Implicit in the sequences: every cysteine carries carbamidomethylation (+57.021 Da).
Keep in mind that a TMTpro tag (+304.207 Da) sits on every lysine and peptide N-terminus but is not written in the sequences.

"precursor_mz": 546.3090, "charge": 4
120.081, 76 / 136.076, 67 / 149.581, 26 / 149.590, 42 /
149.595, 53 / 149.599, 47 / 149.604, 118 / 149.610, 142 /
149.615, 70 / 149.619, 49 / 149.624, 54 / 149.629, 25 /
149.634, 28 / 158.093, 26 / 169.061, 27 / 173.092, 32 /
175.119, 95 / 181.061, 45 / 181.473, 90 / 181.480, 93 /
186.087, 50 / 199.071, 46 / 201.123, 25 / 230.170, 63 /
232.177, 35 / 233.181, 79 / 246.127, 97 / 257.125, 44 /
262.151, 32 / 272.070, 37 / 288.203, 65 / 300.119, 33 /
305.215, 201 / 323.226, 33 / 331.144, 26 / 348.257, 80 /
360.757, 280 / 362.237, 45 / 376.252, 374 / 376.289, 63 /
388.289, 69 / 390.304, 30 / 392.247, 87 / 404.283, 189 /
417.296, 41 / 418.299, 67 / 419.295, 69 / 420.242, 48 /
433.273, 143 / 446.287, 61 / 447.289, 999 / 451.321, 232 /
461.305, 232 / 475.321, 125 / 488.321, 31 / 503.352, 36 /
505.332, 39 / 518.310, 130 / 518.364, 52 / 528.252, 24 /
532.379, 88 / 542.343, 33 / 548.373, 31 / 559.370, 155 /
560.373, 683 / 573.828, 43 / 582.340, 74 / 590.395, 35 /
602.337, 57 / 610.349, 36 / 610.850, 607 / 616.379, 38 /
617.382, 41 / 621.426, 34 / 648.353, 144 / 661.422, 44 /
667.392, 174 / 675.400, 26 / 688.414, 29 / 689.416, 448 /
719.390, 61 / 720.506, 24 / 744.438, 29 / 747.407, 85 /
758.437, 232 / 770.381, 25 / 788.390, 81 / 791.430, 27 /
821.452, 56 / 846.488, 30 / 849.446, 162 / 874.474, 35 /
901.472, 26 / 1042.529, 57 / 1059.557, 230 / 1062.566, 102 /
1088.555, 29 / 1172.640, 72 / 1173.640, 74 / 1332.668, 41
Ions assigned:
451.321	y1 +K
720.506	y3 +LR
360.757	y3++
518.310	y6++ +AED
582.340	y7++ +Q
610.850	y8++ +G
667.392	y9++ +L
747.407	y10++ +C
376.252	b1 +A
447.289	b2 +A
560.373	b3 +L
689.416	b4 +E
849.446	b5 +C
590.395	y2-NH3
573.828	y7-NH3++
602.337	y8-NH3++
348.257	a1
419.295	a2
532.379	a3
661.422	a4
821.452	a5
158.093	int GQ-CO
186.087	int GQ
257.125	int GQA
331.144	int CLG
305.215	whole tag
Best match: AALECLGQAEDLRK (high, 99%)
PTMs: only the fixed ones
Theoretical neutral mass: 2181.2073 Da
Precursor mass error: -0.2 ppm
Explained intensity: 51%
Precursor neutral mass: 2181.207 Da

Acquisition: The study covers Homo sapiens and Mus musculus. Sample details: run type: fraction series; material: hippocampus; tmt channels: wild type and Crbn knockout mice (4 each); fraction: 7. Proteolysis: trypsin. Fragmentation by HCD; spectra measured on Orbitrap Eclipse.